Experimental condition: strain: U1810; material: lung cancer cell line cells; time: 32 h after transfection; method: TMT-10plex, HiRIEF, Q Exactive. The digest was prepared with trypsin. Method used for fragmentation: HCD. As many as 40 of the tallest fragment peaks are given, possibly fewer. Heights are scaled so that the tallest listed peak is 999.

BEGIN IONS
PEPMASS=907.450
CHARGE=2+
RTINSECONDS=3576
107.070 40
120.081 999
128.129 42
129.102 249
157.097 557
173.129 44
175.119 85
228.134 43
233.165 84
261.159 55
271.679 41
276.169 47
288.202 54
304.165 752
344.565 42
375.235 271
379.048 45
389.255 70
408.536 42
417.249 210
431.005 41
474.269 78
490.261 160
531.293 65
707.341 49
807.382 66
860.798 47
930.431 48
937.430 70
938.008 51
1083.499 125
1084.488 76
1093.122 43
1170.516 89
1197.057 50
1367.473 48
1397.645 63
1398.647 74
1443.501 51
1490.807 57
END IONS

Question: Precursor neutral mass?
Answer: First m/z − 1.00728, then × 2: 1812.885 Da.

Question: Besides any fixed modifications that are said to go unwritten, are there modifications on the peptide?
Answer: Yes, the peptide is modified: carbamylation on the N-terminus.

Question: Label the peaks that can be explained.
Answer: 120.081 immonium F, 129.102 a1, 157.097 b1, 175.119 y1, 228.134 internal IGG, 233.165 internal FI-CO, 261.159 internal FI, 276.169 a2, 288.202 y2, 304.165 b2, 375.235 y3, 389.255 a3, 417.249 b3, 474.269 b4, 490.261 y4, 531.293 b5, 807.382 y7, 1083.499 y9, 1170.516 y10, 1397.645 y13, 1398.647 y13 iso1

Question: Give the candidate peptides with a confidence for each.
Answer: (carb)-LFIGGLSFETTDDSLR, almost certain, 99%

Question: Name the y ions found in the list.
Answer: y1, y2, y3, y4, y7, y9, y10 and y13.